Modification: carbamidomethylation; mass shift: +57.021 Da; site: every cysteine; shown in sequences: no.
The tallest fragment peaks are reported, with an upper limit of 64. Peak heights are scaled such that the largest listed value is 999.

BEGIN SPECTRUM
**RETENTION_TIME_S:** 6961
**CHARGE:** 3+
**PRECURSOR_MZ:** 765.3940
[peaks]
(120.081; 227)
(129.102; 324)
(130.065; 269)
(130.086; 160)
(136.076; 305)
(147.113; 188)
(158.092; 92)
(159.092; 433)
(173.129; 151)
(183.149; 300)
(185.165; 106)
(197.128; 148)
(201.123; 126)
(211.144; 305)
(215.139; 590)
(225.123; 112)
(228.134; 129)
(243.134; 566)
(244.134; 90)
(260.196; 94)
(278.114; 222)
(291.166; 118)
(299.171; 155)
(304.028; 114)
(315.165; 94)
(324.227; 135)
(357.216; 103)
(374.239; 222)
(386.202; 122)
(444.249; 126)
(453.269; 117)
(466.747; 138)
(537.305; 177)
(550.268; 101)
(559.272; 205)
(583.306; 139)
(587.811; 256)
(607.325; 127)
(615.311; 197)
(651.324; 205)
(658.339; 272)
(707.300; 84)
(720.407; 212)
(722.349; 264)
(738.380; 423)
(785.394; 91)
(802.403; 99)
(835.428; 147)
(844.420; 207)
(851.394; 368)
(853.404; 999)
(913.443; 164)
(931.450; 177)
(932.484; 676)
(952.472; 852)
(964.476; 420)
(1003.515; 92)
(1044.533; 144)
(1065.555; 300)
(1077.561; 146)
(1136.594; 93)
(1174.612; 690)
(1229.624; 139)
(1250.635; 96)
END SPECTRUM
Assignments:
y1 +K 147.113
y2 +I 260.196
y3 +N 374.239
y4 +Y 537.305
y6 +SN 738.380
y7 +D 853.404
y8 +V 952.472
y9 +L 1065.555
y10 +A 1136.594
y11 +N 1250.635
b4 444.249
b5 +D 559.272
b6 +V 658.339
b7 +W 844.420
b8 +S 931.450
b9 +L 1044.533
b11 +NA 1229.624
b11++ 615.311
y1-H2O 129.102
y1-NH3 130.086
y3-NH3 357.216
b8-H2O 913.443
internal SL-CO 173.129
internal SL 201.123
internal LN 228.134
internal NY 278.114
internal LNA 299.171
internal SLN 315.165
internal SLNA 386.202
imm(Y) 136.076
imm(W) 159.092
Candidate sequences:
* SDKLDVWSLNALVDSNYNIK, probability 99%
PTMs: none | Elemental formula: C102H160N26O34 | Monoisotopic mass: 2293.1590 Da | Precursor error: +0.5 ppm | Matched intensity: 50% | Cleavages seen: 15 of 19 | Protein's organism: Helicobacter cinaedi

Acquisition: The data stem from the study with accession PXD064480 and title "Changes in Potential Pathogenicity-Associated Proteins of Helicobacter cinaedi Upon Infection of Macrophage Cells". Sample: Helicobacter cinaedi CCUG 18818 = ATCC BAA-847. Sample details: strain: ATCC BAA-847. Cleavage enzyme: trypsin. Mass spectrometer used: Q Exactive HF.